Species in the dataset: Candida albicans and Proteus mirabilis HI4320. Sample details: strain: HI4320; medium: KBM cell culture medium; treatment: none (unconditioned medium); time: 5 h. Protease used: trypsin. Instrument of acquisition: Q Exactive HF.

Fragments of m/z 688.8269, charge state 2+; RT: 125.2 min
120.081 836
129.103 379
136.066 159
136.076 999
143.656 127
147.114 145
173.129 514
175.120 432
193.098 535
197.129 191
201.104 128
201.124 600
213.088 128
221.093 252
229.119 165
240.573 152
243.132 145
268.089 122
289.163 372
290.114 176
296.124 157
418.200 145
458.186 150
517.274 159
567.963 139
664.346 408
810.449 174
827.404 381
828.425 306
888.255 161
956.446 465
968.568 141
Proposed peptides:
1) GYSIEYFVEGGR | 99%
Mass error: -1.1 ppm | Matched intensity: 70% | Bond coverage: 8 of 11 | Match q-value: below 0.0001 | Species: Proteus mirabilis | Residues whose order the peaks leave open: G1-Y2, S3-I4
Fragment annotation: imm. Y at 136.076, imm. F at 120.081, internal-SI at 201.124, a2 at 193.098, internal-SI-CO at 173.129, y8 at 956.446, y1 at 175.120, y6 at 664.346, y7 at 827.404, y3 at 289.163, b2 at 221.093, b3-H2O at 290.114, internal-VE at 229.119, y5 at 517.274, internal-IE at 243.132, y4 at 418.200